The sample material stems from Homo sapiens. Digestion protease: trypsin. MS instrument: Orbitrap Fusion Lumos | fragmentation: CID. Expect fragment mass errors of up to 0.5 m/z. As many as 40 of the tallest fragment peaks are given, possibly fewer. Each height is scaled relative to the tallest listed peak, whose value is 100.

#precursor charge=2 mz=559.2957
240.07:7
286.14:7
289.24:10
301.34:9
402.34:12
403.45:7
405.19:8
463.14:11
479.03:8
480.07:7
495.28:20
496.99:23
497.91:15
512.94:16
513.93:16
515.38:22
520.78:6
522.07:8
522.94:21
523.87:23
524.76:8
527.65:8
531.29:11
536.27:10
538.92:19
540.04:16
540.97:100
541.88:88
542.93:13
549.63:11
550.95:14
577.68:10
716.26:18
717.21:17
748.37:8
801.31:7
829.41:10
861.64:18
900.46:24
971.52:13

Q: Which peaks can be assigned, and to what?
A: {"y3+": 289.24, "y4+": 402.34, "y5+": 531.29, "b6+": 716.26, "b7+": 829.41, "b8+": 900.46, "b9+": 971.52}

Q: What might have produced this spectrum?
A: RSDVEELAAK
Match confidence: 0.99

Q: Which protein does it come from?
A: Ras-associating and dilute domain-containing protein (RADIL, Q96JH8), residues 162 to 171.

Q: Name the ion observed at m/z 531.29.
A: Peak at m/z 531.29, assigned y5+: the last 5 residues (ELAAK), charge 1+.

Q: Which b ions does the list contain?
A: b6, b7, b8 and b9.